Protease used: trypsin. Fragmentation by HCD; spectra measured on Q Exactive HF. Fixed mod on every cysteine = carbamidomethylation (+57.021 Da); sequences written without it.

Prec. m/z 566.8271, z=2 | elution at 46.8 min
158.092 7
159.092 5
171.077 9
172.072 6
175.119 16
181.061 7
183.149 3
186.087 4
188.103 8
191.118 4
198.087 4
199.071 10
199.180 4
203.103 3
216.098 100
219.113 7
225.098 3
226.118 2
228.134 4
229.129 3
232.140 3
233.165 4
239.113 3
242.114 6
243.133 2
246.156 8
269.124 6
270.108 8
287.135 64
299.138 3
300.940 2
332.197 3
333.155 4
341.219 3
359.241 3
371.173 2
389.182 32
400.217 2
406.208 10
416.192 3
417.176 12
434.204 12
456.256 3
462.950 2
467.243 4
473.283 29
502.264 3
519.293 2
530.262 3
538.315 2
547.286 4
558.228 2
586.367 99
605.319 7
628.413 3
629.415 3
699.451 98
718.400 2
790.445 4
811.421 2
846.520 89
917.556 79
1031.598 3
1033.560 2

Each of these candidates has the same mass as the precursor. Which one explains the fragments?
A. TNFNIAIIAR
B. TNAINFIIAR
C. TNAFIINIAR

C fits best. b and y ions matched in the spectrum: 6 for A, 9 for B and 13 for C.

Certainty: secure
Peak identities: 175.119 (y1) | 246.156 (y2) | 359.241 (y3) | 473.283 (y4) | 586.367 (y5) | 699.451 (y6) | 846.520 (y7) | 917.556 (y8) | 1031.598 (y9) | 216.098 (b2) | 287.135 (b3) | 434.204 (b4) | 547.286 (b5) | 158.092 (y1-NH3) | 229.129 (y2-NH3) | 456.256 (y4-NH3) | 198.087 (b2-H2O) | 199.071 (b2-NH3) | 269.124 (b3-H2O) | 270.108 (b3-NH3) | 416.192 (b4-H2O) | 417.176 (b4-NH3) | 530.262 (b5-NH3) | 188.103 (a2) | 406.208 (a4) | 519.293 (a5) | 186.087 (int. NA) | 191.118 (int. AF-CO) | 219.113 (int. AF) | 228.134 (int. IN) | 332.197 (int. AFI) | 333.155 (int. NAF) | 341.219 (int. IIN)